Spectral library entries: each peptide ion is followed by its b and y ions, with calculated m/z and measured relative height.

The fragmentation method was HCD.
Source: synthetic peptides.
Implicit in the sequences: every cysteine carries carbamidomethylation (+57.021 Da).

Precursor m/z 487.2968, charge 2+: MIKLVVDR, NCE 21
175.119 (0.12) y1
245.132 (0.22) b2
290.146 (0.02) y2
365.235 (1.00) y6 2+
373.227 (0.13) b3
389.214 (0.16) y3
421.777 (0.13) y7 2+
486.311 (0.25) b4
488.283 (0.72) y4
585.379 (0.08) b5
601.367 (0.68) y5
729.462 (0.67) y6
799.475 (0.07) b7
842.546 (0.08) y7

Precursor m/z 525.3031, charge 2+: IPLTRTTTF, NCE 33
166.086 (0.30) y1
211.144 (0.25) b2
267.134 (0.15) y2
324.228 (0.01) b3
468.761 (0.61) y8 2+
581.377 (0.01) b5
625.330 (0.08) y5
726.378 (0.88) y6
783.472 (0.01) b7
839.462 (1.00) y7
884.520 (0.01) b8
936.515 (0.89) y8

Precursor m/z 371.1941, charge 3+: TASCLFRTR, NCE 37
173.092 (0.19) b2
175.119 (1.00) y1
276.167 (0.19) y2
290.172 (0.11) y4 2+
346.714 (0.15) y5 2+
426.729 (0.18) y6 2+
470.245 (0.48) y7 2+
505.764 (0.15) y8 2+
579.336 (0.07) y4
692.420 (0.05) y5

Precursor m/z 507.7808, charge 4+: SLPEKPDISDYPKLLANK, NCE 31
131.081 (0.02) y2 2+
147.113 (0.19) y1
201.123 (0.36) b2
261.156 (0.12) y2
279.684 (0.01) y5 2+
326.687 (0.04) b6 2+
332.193 (0.09) y3
392.258 (0.16) y7 2+
445.277 (0.11) y4
473.790 (0.21) y8 2+
484.258 (0.01) b9 2+
491.936 (0.01) y13 3+
531.303 (0.03) y9 2+
534.635 (0.13) y14 3+
558.361 (0.12) y5
574.819 (0.07) y10 2+
577.649 (0.03) y15 3+
610.000 (1.00) y16 3+
631.361 (0.14) y11 2+
686.456 (0.07) y6
688.875 (0.03) y12 2+
737.401 (0.72) y13 2+
783.509 (0.19) y7
801.448 (0.24) y14 2+
865.970 (0.05) y15 2+
946.572 (0.05) y8
1061.599 (0.03) y9
1148.631 (0.07) y10
1261.715 (0.02) y11

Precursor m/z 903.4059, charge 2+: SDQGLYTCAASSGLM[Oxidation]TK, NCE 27
147.113 (0.03) y1
203.066 (0.05) b2
248.160 (0.06) y2
331.125 (0.10) b3
388.146 (0.31) b4
395.196 (0.10) y3
501.230 (0.36) b5
508.280 (0.04) y4
565.301 (0.14) y5
571.763 (0.01) y11 2+
652.333 (0.19) y6
664.294 (0.21) b6
709.836 (0.01) y13 2+
738.347 (0.01) y14 2+
739.365 (0.37) y7
765.341 (0.08) b7
802.376 (0.16) y15 2+
810.403 (0.32) y8
859.890 (0.01) y16 2+
881.440 (0.27) y9
925.372 (0.03) b8
996.409 (0.05) b9
1041.470 (0.51) y10
1067.446 (0.07) b10
1142.518 (1.00) y11
1154.478 (0.03) b11
1305.581 (0.99) y12
1418.665 (0.10) y13
1475.687 (0.16) y14

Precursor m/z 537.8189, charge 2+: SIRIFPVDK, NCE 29
147.113 (0.64) y1
201.123 (0.07) b2
262.140 (0.90) y2
309.192 (0.08) b5 2+
357.224 (0.08) b3
357.719 (0.29) b6 2+
361.208 (0.03) y3
458.261 (0.33) y4
470.309 (0.04) b4
605.329 (0.03) y5
617.377 (0.71) b5
714.430 (0.03) b6
718.413 (0.02) y6
813.498 (0.88) b7
928.525 (1.00) b8

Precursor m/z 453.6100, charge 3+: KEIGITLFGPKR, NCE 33
175.119 (0.23) y1
200.637 (0.07) y3 2+
229.148 (0.18) y4 2+
258.145 (0.07) b2
271.171 (0.01) b5 2+
302.682 (0.34) y5 2+
303.214 (0.02) y2
321.695 (0.04) b6 2+
359.224 (0.10) y6 2+
371.229 (0.06) b3
400.267 (0.23) y3
409.748 (0.20) y7 2+
428.250 (0.09) b4
457.288 (0.94) y4
466.290 (0.07) y8 2+
494.801 (0.24) y9 2+
541.334 (0.17) b5
551.343 (0.18) y10 2+
604.357 (1.00) y5
615.864 (0.09) y11 2+
642.382 (0.21) b6
717.441 (0.25) y6
755.466 (0.10) b7
818.488 (0.31) y7
931.572 (0.02) y8
988.594 (0.13) y9

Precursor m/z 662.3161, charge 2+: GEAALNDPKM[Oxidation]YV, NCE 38
118.086 (0.05) y1
187.071 (0.99) b2
258.108 (1.00) b3
281.150 (0.10) y2
329.146 (0.23) b4
428.185 (0.15) y3
442.230 (0.02) b5
556.273 (0.08) b6
556.280 (0.08) y4
653.333 (0.58) y5
768.352 (0.04) b8
768.360 (0.04) y6
882.403 (0.06) y7
995.487 (0.05) y8
1066.524 (0.02) y9

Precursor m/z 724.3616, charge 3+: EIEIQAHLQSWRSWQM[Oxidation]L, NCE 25
132.102 (0.16) y1
243.134 (0.29) b2
279.137 (0.41) y2
372.177 (0.13) b3
407.196 (0.08) y3
593.275 (0.08) y4
668.338 (0.09) b11 2+
744.364 (0.14) y11 2+
746.389 (0.06) b12 2+
779.883 (0.22) y12 2+
836.408 (0.17) y6
843.912 (0.43) y13 2+
882.944 (0.23) b14 2+
900.454 (0.50) y14 2+
946.974 (0.19) b15 2+
964.975 (1.00) y15 2+
1020.491 (0.07) b16 2+
1021.517 (0.12) y16 2+
1109.520 (0.14) y8

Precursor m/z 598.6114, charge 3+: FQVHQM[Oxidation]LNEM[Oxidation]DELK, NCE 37
147.113 (0.88) y1
256.634 (0.04) b4 2+
260.197 (0.99) y2
276.134 (1.00) b2
320.664 (0.47) b5 2+
375.203 (0.12) b3
389.239 (0.32) y3
394.181 (0.24) b6 2+
504.266 (0.42) y4
507.745 (0.04) b8 2+
512.262 (0.37) b4
572.266 (0.02) b9 2+
640.320 (0.54) b5
645.784 (0.02) b10 2+
651.302 (0.34) y5
710.316 (0.17) y11 2+
759.850 (0.03) y12 2+
780.344 (0.29) y6
787.356 (0.42) b6
894.387 (0.32) y7
900.440 (0.10) b7
1007.471 (0.11) y8
1014.483 (0.04) b8
1282.565 (0.02) y10
1419.624 (0.02) y11

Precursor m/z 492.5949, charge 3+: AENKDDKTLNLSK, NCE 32
147.113 (0.50) y1
201.087 (0.76) b2
234.145 (0.81) y2
287.682 (0.03) y5 2+
315.130 (0.10) b3
337.143 (0.09) b6 2+
338.205 (0.03) y6 2+
347.229 (0.29) y3
401.190 (0.04) b7 2+
402.253 (0.20) y7 2+
451.714 (0.16) b8 2+
459.766 (0.58) y8 2+
461.272 (0.65) y4
508.256 (0.10) b9 2+
517.280 (0.17) y9 2+
558.252 (0.66) b5
565.278 (0.12) b10 2+
574.356 (0.75) y5
581.327 (0.33) y10 2+
621.820 (0.07) b11 2+
638.349 (0.93) y11 2+
665.336 (0.05) b12 2+
673.279 (0.25) b6
675.404 (1.00) y6
702.870 (0.26) y12 2+
801.374 (0.12) b7
803.499 (0.10) y7
902.421 (0.05) b8
918.525 (0.12) y8
1033.552 (0.24) y9
1129.548 (0.05) b10

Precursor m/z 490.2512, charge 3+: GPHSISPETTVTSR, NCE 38
155.081 (0.08) b2
175.119 (0.32) y1
190.090 (0.01) b4 2+
231.637 (0.02) y4 2+
262.151 (0.15) y2
282.161 (0.01) y5 2+
292.140 (0.19) b3
338.674 (0.30) b7 2+
363.199 (1.00) y3
379.172 (0.17) b4
403.196 (0.04) b8 2+
445.733 (0.02) y8 2+
453.719 (0.01) b9 2+
462.267 (0.74) y4
492.257 (0.10) b5
504.243 (0.03) b10 2+
563.315 (0.61) y5
579.289 (0.37) b6
589.307 (0.03) y11 2+
664.362 (0.57) y6
676.341 (0.02) b7
793.405 (0.13) y7
805.384 (0.06) b8
890.458 (0.03) y8

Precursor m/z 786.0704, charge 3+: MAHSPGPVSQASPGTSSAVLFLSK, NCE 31
147.113 (0.48) y1
234.145 (0.20) y2
339.655 (0.18) b7 2+
340.144 (0.17) b3
347.229 (0.12) y3
389.189 (0.27) b8 2+
427.176 (0.26) b4
432.705 (0.16) b9 2+
494.297 (0.20) y4
496.735 (0.34) b10 2+
532.253 (0.32) b11 2+
575.769 (0.16) b12 2+
581.250 (0.17) b6
603.840 (1.00) y12 2+
607.381 (0.16) y5
647.356 (0.17) y13 2+
706.450 (0.10) y6
777.371 (0.93) b8
864.403 (0.08) b9
864.519 (0.08) y8
951.551 (0.23) y9
992.462 (0.11) b10
1052.599 (0.10) y10
1063.499 (0.16) b11
1109.620 (0.23) y11
1150.531 (0.35) b12
1206.673 (0.95) y12
1293.705 (0.23) y13